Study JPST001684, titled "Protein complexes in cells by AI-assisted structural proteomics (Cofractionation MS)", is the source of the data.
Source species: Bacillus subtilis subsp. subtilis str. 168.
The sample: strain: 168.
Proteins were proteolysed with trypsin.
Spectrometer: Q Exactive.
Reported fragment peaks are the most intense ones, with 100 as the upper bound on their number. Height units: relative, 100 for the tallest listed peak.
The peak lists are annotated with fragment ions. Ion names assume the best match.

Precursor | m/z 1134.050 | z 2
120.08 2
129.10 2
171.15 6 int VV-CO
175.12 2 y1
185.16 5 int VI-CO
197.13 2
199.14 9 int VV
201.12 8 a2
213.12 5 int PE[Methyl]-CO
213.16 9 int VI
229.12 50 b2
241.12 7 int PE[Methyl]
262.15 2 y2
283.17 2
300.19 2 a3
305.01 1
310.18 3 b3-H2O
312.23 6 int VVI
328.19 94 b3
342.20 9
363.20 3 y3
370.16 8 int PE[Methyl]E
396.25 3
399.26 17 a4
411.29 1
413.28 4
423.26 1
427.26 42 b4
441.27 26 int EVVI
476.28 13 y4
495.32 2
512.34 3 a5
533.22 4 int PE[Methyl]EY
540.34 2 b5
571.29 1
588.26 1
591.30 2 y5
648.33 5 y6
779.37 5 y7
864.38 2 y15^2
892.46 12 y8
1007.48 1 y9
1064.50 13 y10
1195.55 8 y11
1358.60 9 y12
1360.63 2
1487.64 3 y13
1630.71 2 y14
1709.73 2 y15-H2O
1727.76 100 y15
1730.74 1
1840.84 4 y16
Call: VEVVIPE[Methyl]EYMGDIMGDITSR
ID confidence: strong, 85%
Close rivals: VEVVIPEE[Methyl]YMGDIMGDITSR [very weak, 5%]
PTMs: methylation on E7
Formula: C98H159N23O34S2
Share of listed intensity explained: 93%
Cleavages seen: 18 of 19
Source protein: Elongation factor G (fusA, P80868)
Location: 606-625
Observed mass: 2266.085 Da